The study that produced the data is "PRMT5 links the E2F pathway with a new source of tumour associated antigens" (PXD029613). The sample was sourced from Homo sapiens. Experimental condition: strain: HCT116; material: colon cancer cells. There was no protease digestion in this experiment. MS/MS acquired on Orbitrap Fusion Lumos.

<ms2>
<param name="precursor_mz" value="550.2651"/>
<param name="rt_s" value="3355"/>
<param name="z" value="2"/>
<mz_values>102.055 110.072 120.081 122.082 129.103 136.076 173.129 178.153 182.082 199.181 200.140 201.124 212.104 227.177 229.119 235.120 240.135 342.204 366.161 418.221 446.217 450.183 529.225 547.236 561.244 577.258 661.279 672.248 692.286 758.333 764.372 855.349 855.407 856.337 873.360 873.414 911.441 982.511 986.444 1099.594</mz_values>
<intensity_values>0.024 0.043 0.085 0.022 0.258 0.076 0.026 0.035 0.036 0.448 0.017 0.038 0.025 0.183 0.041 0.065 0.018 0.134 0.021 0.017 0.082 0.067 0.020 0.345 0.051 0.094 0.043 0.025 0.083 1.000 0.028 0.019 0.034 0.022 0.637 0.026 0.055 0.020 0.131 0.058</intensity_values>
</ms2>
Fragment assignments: 182.082 -> y(1) +Y, 450.183 -> y(3) +HM, 547.236 -> y(4) +P, 661.279 -> y(5) +N, 758.333 -> y(6) +P, 873.360 -> y(7) +D, 986.444 -> y(8) +L, 227.177 -> b(2) +LL, 342.204 -> b(3) +D, 529.225 -> y(4)-H2O, 855.349 -> y(7)-H2O, 856.337 -> y(7)-NH3, 199.181 -> a(2), 201.124 -> int LD-CO, 212.104 -> int PN, 229.119 -> int LD, 235.120 -> int PH, 366.161 -> int PHM, 446.217 -> int PNPH, 577.258 -> int PNPHM, 110.072 -> immonium H, 136.076 -> immonium Y
Rank 1: LLDPNPHMY
Estimated confidence: 0.99
Chemical formula: C50H74N12O14S
Error: -1.1 ppm
Share of listed intensity explained: 80%
Species: Homo sapiens
Measured neutral mass: 1098.516 Da
Order taken from the database: H7-M8